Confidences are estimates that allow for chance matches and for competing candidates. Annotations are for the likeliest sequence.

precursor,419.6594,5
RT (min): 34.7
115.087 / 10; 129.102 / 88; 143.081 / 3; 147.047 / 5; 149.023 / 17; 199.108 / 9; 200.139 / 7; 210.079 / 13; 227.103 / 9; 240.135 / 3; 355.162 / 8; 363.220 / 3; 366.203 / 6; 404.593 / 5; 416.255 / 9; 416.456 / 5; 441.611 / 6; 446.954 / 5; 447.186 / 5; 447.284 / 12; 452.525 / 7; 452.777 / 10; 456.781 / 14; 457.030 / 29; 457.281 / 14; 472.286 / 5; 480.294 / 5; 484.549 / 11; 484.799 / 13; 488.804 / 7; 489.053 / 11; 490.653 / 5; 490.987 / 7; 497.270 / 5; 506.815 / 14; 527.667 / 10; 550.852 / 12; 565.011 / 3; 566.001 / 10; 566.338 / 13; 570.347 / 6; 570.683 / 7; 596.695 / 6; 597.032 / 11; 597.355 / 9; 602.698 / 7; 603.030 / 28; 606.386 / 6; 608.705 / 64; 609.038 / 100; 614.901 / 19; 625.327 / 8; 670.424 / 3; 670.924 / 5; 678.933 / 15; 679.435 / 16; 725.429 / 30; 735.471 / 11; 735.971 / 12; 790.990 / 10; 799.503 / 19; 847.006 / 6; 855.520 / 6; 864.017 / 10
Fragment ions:
a2: 115.09
y1-H2O: 129.10
b2: 143.08
b5-H2O++: 240.14
int PEQ: 355.16
prec-NH3^5: 416.26
prec-NH3^5 isotope: 416.46
y11+++: 490.65
y11+++ isotope: 490.99
b5: 497.27
y8++: 550.85
y9-NH3++: 606.39
y14+++: 608.71
y14+++ isotope: 609.04
y9++: 614.90
b6: 625.33
y10-NH3++: 670.42
y10++: 678.93
y10++ isotope: 679.44
b12++: 725.43
y11++: 735.47
y11++ isotope: 735.97
y12-NH3++: 790.99
y12++: 799.50
y13-NH3++: 855.52
y13++: 864.02
Interpretation: AAKPEQIQKWIRTRKLK [0.99]
Modifications: none | Theoretical neutral mass: 2093.2586 Da | Error: +1.0 ppm | Intensity explained: 57% | Bond coverage: 9 of 16 | From protein: Serine/threonine-protein kinase VRK1 (VRK1, Q99986) | Protein positions: 90-106 | Organism: Homo sapiens | Neutral mass: 2093.261 Da

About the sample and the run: This sample is of Homo sapiens origin. Protease for the digest: trypsin. Frag. method: HCD.